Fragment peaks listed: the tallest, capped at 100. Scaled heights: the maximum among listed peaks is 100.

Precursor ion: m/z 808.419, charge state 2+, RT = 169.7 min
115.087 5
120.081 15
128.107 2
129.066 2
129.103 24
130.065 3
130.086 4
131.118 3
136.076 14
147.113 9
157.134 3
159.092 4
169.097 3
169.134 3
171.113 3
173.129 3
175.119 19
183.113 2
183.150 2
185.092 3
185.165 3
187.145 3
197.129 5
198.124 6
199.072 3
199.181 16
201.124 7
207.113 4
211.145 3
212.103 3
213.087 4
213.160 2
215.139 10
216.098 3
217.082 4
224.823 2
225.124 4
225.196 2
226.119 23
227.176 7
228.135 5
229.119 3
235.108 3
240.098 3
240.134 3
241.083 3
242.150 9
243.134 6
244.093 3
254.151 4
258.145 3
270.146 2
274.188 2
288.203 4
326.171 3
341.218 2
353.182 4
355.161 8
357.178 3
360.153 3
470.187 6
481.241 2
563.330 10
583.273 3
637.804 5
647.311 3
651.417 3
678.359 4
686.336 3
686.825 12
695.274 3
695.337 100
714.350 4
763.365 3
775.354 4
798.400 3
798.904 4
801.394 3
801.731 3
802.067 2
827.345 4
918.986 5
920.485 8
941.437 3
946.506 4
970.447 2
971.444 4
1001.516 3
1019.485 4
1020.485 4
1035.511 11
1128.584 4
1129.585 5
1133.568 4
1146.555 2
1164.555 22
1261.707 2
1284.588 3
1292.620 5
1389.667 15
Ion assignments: y1 = 175.119 | y2 = 288.203 | y4 = 563.330 | y5 = 678.359 | y7 = 920.485 | y8 = 1035.511 | y9 = 1164.555 | y10 = 1292.620 | y11 = 1389.667 | y11²⁺ = 695.337 | b2 = 227.176 | y9-H2O = 1146.555 | y10-H2O²⁺ = 637.804 | y11-H2O²⁺ = 686.336 | y11-NH3²⁺ = 686.825 | a2 = 199.181 | internal IP-CO = 183.150 | internal PQ-CO = 198.124 | internal DL-CO = 201.124 | internal IP = 211.145 | internal LE-CO = 215.139 | internal LE-H2O = 225.124 | internal PQ = 226.119 | internal DL = 229.119 | internal QI = 242.150 | internal LE = 243.134 | internal PQE = 355.161 | internal PQED = 470.187 | internal PQEDL = 583.273 | immonium F = 120.081
Top hit: LIPQEDLEDFQIR
Chance of being right: 0.99
Modifications: none
Calculated mass: 1614.8253 Da
Bonds covered: 9 of 12
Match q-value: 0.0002
Precursor neutral mass: 1614.823 Da
Residues the ladder does not order: L7-E8, F10-Q11

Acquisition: Sample from Drosophila melanogaster. The study asks how the E3 ubiquitin ligase Hakai contributes to the m6A mRNA methyltransferase complex in Drosophila S2R+ cells. Proteome analyses compared Hakai-depleted cells with lacZ dsRNA control cells using SILAC forward and reverse label swaps, and label-free proteomes were acquired for control knockdowns. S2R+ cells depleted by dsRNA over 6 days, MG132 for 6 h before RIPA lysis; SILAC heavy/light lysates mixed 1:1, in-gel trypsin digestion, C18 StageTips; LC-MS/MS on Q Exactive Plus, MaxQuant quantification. Conditions of this sample: strain: S2R+; material: cells; genotype: control knockdown (lacZ dsRNA). Enzyme used for proteolysis: trypsin. The instrument was Q Exactive Plus, and the fragmentation method was HCD.